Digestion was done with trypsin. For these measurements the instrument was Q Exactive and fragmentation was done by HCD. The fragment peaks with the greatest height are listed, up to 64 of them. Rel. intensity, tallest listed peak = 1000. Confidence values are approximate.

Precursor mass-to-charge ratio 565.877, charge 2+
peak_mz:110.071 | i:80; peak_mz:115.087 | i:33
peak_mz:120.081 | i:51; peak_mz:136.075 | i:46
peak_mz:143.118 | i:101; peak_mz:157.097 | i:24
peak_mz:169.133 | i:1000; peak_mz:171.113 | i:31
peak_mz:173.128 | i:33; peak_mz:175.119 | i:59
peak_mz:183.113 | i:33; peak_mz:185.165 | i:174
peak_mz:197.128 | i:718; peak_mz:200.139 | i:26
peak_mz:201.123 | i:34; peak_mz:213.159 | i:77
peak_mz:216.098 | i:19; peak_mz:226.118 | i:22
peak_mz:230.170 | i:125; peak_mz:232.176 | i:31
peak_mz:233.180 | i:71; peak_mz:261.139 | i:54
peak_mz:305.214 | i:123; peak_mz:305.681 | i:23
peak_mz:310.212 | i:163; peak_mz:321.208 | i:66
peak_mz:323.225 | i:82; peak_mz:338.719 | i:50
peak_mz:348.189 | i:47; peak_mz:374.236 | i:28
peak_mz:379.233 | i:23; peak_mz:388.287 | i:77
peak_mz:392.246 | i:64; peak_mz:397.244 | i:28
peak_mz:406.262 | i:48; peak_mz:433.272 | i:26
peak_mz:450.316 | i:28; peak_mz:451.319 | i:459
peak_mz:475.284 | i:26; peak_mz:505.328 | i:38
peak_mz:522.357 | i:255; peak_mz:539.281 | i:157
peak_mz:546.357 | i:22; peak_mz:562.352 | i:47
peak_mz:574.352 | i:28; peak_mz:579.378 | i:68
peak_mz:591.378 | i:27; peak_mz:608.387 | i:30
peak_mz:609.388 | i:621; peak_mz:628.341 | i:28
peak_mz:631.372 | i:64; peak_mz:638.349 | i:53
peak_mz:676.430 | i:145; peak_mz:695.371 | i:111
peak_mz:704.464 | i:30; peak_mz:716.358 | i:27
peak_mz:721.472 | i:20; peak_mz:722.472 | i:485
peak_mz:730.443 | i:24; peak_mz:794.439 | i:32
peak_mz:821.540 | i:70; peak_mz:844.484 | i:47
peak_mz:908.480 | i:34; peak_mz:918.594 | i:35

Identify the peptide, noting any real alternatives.
LVPVLSAK(tmtpro) (high, 99%)

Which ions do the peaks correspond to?
451.319 y1, 722.472 y4, 821.540 y5, 918.594 y6, 213.159 b2, 310.212 b3, 505.328 y2-NH3, 591.378 y3-H2O, 704.464 y4-H2O, 185.165 a2, 397.244 int. PVLS, 305.214 tag ion

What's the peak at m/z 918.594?
mz=918.594; ion=y6; description=the last 6 residues (PVLSAK), charge 1+

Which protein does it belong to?
Transaldolase (TALDO1, P37837), residues 270 to 277.

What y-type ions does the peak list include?
y1, y4, y5 and y6.

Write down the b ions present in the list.
b2 and b3.